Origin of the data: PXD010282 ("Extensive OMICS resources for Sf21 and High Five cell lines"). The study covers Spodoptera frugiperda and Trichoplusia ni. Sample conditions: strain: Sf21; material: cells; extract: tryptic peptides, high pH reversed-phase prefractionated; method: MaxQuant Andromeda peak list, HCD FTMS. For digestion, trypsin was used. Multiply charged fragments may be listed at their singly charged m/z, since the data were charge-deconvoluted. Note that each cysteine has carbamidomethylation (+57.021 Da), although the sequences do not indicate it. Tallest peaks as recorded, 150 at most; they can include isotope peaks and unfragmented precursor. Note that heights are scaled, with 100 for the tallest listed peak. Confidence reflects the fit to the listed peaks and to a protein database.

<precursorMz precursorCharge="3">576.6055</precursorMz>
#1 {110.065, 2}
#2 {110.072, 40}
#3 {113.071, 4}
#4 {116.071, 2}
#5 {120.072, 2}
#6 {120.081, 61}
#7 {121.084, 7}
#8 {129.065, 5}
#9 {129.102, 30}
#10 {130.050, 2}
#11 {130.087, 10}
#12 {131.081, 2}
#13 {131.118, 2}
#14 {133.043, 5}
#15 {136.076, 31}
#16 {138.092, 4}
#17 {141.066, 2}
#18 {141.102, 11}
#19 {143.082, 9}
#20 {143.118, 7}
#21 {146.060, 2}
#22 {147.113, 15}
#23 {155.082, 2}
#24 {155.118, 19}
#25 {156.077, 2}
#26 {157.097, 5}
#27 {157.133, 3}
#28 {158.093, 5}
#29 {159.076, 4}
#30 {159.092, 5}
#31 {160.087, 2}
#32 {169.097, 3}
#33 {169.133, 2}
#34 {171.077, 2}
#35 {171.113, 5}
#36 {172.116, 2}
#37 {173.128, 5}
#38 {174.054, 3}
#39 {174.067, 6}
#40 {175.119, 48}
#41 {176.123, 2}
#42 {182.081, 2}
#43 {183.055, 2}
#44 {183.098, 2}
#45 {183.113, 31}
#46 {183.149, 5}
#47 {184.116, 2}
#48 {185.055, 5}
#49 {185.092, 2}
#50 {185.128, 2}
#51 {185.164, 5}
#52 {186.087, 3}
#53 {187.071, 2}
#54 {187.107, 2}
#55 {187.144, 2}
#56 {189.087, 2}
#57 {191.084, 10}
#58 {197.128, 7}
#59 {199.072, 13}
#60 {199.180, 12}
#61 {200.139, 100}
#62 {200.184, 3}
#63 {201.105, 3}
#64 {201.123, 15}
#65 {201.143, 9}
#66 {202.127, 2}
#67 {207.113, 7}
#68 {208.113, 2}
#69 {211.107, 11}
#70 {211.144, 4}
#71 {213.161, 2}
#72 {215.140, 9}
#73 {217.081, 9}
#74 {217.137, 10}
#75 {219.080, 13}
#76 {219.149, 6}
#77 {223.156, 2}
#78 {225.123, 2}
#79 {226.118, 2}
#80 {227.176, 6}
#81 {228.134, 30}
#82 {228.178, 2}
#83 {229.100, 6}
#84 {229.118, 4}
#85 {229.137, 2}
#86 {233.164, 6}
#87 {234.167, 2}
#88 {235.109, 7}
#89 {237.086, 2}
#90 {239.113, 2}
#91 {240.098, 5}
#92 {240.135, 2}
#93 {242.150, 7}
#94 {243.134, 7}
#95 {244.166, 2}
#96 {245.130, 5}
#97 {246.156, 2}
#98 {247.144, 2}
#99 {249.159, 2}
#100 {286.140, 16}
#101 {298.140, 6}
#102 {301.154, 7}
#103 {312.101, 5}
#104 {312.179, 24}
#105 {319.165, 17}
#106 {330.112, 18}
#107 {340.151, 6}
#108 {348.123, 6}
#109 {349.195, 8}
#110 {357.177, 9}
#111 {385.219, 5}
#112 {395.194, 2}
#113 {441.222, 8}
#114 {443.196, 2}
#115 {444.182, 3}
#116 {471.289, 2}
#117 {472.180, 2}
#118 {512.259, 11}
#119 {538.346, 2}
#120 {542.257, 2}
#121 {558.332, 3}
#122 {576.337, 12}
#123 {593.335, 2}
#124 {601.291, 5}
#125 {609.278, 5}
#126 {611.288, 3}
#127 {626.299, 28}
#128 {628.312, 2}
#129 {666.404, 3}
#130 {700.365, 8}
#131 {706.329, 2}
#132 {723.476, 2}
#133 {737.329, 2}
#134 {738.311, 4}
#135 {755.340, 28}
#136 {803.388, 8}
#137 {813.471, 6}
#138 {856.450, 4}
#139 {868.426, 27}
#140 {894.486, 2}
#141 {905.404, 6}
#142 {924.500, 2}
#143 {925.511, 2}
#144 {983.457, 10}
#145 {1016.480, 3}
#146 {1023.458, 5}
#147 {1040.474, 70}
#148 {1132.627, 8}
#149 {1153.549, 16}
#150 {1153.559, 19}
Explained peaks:
immonium H: 110.07
internal LG-CO: 143.12
y1-NH3+: 158.09
internal LG: 171.11
y1+: 175.12
y1+ isotope: 176.12
internal NA: 186.09
internal ES-CO: 189.09
internal SM-CO: 191.08
internal ES-H2O: 199.07
a2+: 200.14
internal DL-CO: 201.12
internal DL-CO isotope: 202.13
b2-NH3+: 211.11
internal LE-CO: 215.14
internal ES: 217.08
internal ML-CO: 217.14
internal SM: 219.08
internal LE-H2O: 225.12
b2+: 228.13
internal DL: 229.12
internal LE: 243.13
internal ML: 245.13
internal LGD: 286.14
y2+: 312.18
internal ESM-H2O: 330.11
b3-NH3+: 340.15
internal ESM: 348.12
b3+: 357.18
y3+: 441.22
y4+: 512.26
y5-NH3+: 609.28
y5+: 626.30
y6-H2O+: 737.33
y6-NH3+: 738.31
y6+: 755.34
y7+: 868.43
y8+: 983.46
y9-NH3+: 1023.46
y9+: 1040.47
y10+: 1153.56
First choice: NLESMLGDLENAEHR - 0.99
Formula: C70H114N22O27S | Calculated monoisotopic mass: 1726.7944 Da | Precursor error: +0.1 ppm | Bond coverage: 12 of 14 | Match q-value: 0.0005 | Precursor neutral mass: 1726.795 Da | Order not fixed by the main ion series: N1-L2, S4-M5